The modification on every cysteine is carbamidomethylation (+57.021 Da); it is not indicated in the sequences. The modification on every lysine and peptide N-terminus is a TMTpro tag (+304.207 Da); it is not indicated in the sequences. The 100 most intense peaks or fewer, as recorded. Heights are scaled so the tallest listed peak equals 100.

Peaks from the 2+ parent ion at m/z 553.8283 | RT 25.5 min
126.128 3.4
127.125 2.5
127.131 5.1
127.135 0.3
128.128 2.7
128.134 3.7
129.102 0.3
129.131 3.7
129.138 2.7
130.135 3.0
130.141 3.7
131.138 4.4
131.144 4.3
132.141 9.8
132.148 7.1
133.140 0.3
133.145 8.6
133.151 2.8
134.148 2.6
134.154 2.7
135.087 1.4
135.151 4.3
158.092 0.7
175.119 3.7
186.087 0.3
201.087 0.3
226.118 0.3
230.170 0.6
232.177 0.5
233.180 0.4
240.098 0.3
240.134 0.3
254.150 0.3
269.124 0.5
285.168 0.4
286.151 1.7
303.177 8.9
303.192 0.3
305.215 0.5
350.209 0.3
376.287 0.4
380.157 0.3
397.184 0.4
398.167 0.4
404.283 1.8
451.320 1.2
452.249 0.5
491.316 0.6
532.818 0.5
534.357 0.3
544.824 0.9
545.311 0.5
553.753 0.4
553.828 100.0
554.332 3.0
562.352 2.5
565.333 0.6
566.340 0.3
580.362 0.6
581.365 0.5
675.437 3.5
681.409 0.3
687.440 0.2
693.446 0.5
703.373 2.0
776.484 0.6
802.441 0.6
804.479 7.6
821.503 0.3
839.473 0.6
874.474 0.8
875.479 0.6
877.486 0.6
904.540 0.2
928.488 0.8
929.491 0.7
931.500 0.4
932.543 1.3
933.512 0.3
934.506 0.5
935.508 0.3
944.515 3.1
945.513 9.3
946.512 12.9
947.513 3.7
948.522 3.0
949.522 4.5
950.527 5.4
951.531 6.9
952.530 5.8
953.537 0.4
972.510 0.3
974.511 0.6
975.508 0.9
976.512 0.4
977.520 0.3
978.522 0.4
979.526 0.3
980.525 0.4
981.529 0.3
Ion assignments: y1 +R (175.119); y2 +Q (303.177); y6 (703.373); b1 +V (404.283); b2 +S (491.316); b3 +A (562.352); b4 +L (675.437); b5 +E (804.479); b6 +Q (932.543); y1-NH3 (158.092); y2-H2O (285.168); y2-NH3 (286.151); a1 (376.287); a3 (534.357); a5 (776.484); a6 (904.540); p-H2O^2+ (544.824); p^2+ (553.828); cleaved tag (305.215); reporter ion (126.128); reporter ion (127.125); reporter ion (127.131); reporter ion (127.135); reporter ion (128.128); reporter ion (128.134); reporter ion (129.131); reporter ion (129.138); reporter ion (130.135); reporter ion (130.141); reporter ion (131.138); reporter ion (131.144); reporter ion (132.141); reporter ion (132.148); reporter ion (133.140); reporter ion (133.145); reporter ion (133.151); reporter ion (134.148); reporter ion (134.154); reporter ion (135.151); p^2+ M+1 (554.332)
Leading candidate: VSALEQR (prob. 0.98)
PTMs: only the fixed ones; Molecular formula: C41[13C]7H84N12[15N]2O15; Calculated monoisotopic mass: 1105.6416 Da; Mass error: +0.4 ppm; Matched intensity: 74%; Protein: Isoform 3 of Echinoderm microtubule-associated protein-like 2 (Eml2, Q7TNG5-3); Protein positions: 65-71; Species: Mus musculus; Precursor neutral mass: 1105.642 Da

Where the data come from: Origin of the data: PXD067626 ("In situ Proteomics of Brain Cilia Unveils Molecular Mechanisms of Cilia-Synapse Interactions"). The sample comes from Mus musculus. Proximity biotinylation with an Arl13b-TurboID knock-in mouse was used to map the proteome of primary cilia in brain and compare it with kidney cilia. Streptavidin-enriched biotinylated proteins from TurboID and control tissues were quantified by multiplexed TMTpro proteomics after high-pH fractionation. Recorded for this sample: extract: streptavidin-enriched biotinylated proteins; fraction: fraction 4. enzyme=trypsin. MS/MS fragmentation: HCD.